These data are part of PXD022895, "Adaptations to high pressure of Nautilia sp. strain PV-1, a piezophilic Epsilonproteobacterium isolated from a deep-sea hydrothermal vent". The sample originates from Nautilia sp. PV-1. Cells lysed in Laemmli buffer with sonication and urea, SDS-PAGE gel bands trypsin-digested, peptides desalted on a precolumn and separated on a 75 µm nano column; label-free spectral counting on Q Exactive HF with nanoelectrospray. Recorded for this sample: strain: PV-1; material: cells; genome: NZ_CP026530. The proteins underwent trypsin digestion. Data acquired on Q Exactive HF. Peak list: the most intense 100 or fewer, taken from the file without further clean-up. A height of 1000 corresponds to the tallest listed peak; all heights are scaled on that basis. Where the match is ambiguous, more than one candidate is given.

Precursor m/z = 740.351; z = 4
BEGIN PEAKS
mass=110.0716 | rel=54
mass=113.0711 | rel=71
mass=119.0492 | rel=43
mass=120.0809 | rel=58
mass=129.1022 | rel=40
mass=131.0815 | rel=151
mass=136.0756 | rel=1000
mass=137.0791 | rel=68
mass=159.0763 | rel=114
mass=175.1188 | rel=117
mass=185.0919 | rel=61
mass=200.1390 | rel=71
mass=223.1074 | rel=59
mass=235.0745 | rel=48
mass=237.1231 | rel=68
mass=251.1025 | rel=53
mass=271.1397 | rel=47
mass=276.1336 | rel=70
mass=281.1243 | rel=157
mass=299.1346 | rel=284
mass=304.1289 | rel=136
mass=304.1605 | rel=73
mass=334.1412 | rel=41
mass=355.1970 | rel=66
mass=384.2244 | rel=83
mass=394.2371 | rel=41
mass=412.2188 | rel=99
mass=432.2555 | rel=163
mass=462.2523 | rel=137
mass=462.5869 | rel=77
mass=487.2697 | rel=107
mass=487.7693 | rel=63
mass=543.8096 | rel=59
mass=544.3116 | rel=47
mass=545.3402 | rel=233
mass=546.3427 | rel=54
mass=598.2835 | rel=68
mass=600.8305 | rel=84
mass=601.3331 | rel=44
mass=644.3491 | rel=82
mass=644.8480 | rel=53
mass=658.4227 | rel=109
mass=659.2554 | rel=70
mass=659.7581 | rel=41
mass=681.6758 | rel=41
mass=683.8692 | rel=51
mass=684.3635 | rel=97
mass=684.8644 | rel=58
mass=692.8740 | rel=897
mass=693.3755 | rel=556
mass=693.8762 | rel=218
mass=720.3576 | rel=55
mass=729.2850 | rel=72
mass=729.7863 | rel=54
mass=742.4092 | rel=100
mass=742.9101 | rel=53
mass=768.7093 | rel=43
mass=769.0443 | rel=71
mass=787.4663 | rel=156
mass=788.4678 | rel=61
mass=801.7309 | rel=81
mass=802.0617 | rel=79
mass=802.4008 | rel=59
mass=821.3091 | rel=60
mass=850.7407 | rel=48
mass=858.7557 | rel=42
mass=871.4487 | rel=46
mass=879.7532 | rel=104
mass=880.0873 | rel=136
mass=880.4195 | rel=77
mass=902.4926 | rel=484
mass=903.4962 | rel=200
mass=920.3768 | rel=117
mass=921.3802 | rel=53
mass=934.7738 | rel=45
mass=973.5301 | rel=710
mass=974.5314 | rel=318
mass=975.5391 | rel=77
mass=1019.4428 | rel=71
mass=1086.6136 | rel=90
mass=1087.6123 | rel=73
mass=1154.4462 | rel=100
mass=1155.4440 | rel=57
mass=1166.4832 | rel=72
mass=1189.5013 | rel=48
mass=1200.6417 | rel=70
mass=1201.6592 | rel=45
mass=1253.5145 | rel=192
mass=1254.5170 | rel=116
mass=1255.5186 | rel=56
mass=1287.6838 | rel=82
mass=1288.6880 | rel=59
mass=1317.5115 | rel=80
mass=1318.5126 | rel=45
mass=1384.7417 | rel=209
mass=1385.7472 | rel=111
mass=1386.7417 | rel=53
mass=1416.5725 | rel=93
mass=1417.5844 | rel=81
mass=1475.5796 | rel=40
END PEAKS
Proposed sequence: GTYSM(ox)VFDHYEEVPSNIADEIIKER
Conf.: 99%
Modifications: oxidation on M5
Formula: C130H196N32O45S
Theoretical neutral mass: 2957.3753 Da
Cleavages seen: 19 of 24
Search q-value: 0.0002
Protein: Elongation factor G (fusA, B9L7K0)
Residues: 667-691
Stretches of unproven order: G1-T2, F7-Y10
Ion assignments: immonium H = 110.0716, immonium F = 120.0809, a2 = 131.0815, immonium Y = 136.0756, immonium Y isotope = 137.0791, b2 = 159.0763, y1 = 175.1188, internal-PS = 185.0919, internal-YS-CO = 223.1074, internal-SM(ox) = 235.0745, internal-YS = 251.1025, internal-PSN-H2O = 281.1243, internal-PSN = 299.1346, b3-H2O = 304.1289, y2 = 304.1605, internal-SM(ox)V = 334.1412, y6++ = 394.2371, internal-PSNI = 412.2188, y3 = 432.2555, y12+++ = 462.2523, y12+++ isotope = 462.5869, y8++ = 487.2697, y8++ isotope = 487.7693, y9++ = 543.8096, y9++ isotope = 544.3116, y4 = 545.3402, y4 isotope = 546.3427, internal-PSNIAD = 598.2835, y10++ = 600.8305, y10++ isotope = 601.3331, y11++ = 644.3491, y11++ isotope = 644.8480, y5 = 658.4227, y12-H2O++ = 683.8692, y12-NH3++ = 684.3635, y12-NH3++ isotope = 684.8644, y12++ = 692.8740, y12++ isotope = 693.3755, y12++ 2nd isotope = 693.8762, b12-H2O++ = 729.2850, b12-H2O++ isotope = 729.7863, y13++ = 742.4092, y13++ isotope = 742.9101, y19+++ = 768.7093, y19+++ isotope = 769.0443, y6 = 787.4663, y6 isotope = 788.4678, y20+++ = 801.7309, y20+++ isotope = 802.0617, y20+++ 2nd isotope = 802.4008, y21+++ = 850.7407, y15++ = 871.4487, y22+++ = 879.7532, y22+++ isotope = 880.0873, y22+++ 2nd isotope = 880.4195, y7 = 902.4926, y7 isotope = 903.4962, y8 = 973.5301, y8 isotope = 974.5314, y8 2nd isotope = 975.5391, y9 = 1086.6136, y9 isotope = 1087.6123, y11 = 1287.6838, y11 isotope = 1288.6880, y12 = 1384.7417, y12 isotope = 1385.7472, y12 2nd isotope = 1386.7417, b12 = 1475.5796